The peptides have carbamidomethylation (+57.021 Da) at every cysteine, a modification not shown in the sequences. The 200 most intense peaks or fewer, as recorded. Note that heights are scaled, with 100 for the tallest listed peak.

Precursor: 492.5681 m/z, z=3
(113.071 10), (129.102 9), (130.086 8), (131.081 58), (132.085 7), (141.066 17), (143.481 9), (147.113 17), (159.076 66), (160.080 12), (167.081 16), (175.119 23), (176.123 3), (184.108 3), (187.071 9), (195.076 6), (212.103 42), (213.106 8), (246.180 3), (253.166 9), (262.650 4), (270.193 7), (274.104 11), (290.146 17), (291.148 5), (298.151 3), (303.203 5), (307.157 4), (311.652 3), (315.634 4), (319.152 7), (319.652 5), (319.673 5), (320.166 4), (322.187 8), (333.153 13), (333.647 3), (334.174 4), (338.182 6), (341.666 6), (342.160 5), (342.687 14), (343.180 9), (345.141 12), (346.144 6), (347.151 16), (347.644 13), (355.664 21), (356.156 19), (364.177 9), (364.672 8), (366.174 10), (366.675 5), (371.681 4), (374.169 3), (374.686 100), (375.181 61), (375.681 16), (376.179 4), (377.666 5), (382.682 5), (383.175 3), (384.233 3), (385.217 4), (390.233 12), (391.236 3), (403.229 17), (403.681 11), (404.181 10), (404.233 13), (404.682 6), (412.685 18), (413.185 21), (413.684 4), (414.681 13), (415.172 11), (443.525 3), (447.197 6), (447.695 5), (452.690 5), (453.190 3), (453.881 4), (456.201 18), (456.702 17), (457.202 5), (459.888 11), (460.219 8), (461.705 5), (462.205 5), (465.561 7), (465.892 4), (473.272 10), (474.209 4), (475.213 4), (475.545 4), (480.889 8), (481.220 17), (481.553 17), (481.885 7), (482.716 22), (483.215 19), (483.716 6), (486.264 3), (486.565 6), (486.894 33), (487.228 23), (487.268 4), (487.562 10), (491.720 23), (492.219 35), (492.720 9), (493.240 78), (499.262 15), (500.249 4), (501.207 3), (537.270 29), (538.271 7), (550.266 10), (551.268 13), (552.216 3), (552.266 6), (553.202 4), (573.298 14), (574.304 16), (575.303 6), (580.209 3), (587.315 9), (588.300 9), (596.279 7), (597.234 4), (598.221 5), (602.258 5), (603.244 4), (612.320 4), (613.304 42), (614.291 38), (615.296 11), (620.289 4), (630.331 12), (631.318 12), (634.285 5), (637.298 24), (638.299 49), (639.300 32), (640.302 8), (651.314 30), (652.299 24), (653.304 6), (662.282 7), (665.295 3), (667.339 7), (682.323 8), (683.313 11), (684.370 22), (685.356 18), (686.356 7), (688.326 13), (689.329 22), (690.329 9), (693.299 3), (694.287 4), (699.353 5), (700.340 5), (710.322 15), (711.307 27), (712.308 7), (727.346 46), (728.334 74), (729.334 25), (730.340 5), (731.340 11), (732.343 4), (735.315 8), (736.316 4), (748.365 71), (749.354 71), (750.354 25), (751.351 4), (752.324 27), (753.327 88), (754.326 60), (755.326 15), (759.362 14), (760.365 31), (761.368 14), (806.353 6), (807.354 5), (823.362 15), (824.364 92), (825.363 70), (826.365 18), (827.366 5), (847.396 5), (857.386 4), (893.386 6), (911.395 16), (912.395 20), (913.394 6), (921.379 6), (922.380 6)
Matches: {"IRNDNN[Deamidated]PNM[Oxidation]SGVK": "40%", "IRNDN[Deamidated]NPNM[Oxidation]SGVK": "30%", "IRNDNNPN[Deamidated]M[Oxidation]SGVK": "15%"}
Same sequence; the site is what is uncertain.
Protein: Chromosome condensation protein dpy-27 (dpy-27, P48996)
Protein positions: 771-783
Species: Caenorhabditis elegans
Measured neutral mass: 1474.682 Da
Fragment annotation, assuming the first: y1 at 147.113 | y2 at 246.180 | y3 at 303.203 | y4 at 390.233 | y5 at 537.270 | y6 at 651.314 | y7 at 748.365 | y7^2 at 374.686 | b2 at 270.193 | b3 at 384.233 | b4 at 499.262 | b5 at 613.304 | b5^2 at 307.157 | b6 at 728.334 | b6^2 at 364.672 | b12^2 at 665.295 | y1-H2O at 129.102 | y1-NH3 at 130.086 | y5-CH4SO at 473.272 | y6-CH4SO at 587.315 | y6-NH3 at 634.285 | y7-CH4SO at 684.370 | y7-NH3 at 731.340 | y7-CH4SO^2 at 342.687 | y7-NH3^2 at 366.174 | b2-NH3 at 253.166 | b3-NH3^2 at 184.108 | b5-NH3 at 596.279 | b5-H2O^2 at 298.151 | b6-H2O at 710.322 | b6-NH3 at 711.307 | b6-H2O^2 at 355.664 | b6-NH3^2 at 356.156 | b8-NH3^2 at 461.705 | a6 at 700.340 | parent-H2O^3 at 486.565 | parent-NH3^3 at 486.894 | internal PNM[Oxidation]SGV at 602.258 | y7-NH3^2+i at 366.675 | y4+i at 391.236 | b8-NH3^2+i at 462.205 | parent-NH3^3+i at 487.228 | parent-NH3^3+2i at 487.562 | y5+i at 538.271 | b6-NH3+i at 712.308 | b6+i at 729.334 | b6+2i at 730.340 | y7-NH3+i at 732.343

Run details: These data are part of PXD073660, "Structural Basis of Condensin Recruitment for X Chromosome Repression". Sample origin: Caenorhabditis elegans. The sample: treatment: BS3 cross-linking; dose: 0.5 mM BS3; extract: in-gel trypsin digest of cross-linked bands. Enzyme: trypsin. Which instrument? Orbitrap Ascend.